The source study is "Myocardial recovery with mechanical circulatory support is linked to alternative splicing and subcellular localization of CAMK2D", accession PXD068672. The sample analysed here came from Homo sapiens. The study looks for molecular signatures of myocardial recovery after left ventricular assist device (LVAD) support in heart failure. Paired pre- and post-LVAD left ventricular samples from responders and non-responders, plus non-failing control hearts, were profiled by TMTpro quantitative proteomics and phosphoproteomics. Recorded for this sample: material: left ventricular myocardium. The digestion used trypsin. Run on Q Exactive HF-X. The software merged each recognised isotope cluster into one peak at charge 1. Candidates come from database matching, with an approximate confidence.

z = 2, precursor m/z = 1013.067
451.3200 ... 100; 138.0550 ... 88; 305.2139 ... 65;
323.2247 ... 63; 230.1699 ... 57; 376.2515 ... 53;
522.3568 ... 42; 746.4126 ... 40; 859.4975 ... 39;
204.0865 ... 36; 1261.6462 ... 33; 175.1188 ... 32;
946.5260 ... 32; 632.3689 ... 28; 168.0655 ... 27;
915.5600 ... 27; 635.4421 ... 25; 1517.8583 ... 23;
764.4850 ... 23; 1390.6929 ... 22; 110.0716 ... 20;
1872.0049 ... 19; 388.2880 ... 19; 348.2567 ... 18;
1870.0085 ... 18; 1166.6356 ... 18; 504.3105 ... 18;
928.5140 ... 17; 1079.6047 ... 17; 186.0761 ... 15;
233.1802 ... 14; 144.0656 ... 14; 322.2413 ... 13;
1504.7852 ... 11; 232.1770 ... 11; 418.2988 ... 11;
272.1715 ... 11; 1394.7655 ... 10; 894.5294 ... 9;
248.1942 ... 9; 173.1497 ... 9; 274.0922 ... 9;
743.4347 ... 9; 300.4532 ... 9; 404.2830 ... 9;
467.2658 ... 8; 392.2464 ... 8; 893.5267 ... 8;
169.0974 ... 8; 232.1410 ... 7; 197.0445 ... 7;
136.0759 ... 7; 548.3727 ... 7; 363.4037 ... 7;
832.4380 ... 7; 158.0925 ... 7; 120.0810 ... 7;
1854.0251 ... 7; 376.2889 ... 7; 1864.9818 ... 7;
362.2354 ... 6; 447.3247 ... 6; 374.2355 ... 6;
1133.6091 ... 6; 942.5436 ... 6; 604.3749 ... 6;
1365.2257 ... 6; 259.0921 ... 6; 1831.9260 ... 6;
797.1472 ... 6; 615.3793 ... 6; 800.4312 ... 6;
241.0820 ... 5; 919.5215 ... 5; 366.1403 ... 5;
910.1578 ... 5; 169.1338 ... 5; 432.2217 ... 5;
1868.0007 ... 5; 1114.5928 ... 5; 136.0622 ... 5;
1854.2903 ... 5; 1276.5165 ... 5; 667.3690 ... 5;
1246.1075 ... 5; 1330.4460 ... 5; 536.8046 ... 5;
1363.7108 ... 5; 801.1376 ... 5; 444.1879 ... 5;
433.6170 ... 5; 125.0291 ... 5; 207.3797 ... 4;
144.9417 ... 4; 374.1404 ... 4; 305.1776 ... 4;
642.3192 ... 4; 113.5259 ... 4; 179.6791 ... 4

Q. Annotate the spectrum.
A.
* 451.3200 = y1
* 522.3568 = y2
* 635.4421 = y3
* 764.4850 = y4
* 893.5267 = y5
* 1079.6047 = y6
* 1166.6356 = y7
* 376.2515 = b1
* 504.3105 = b2
* 632.3689 = b3
* 746.4126 = b4
* 859.4975 = b5
* 946.5260 = b6
* 1261.6462 = b8
* 1390.6929 = b9
* 1504.7852 = y10-NH3
* 928.5140 = b6-H2O
* 1114.5928 = b7-H2O
* 348.2567 = a1
* 604.3749 = a3
* 305.2139 = cleaved tag

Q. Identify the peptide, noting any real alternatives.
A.
1) (tmtpro)-AQQNLSWEEIAK(tmtpro) (almost certain)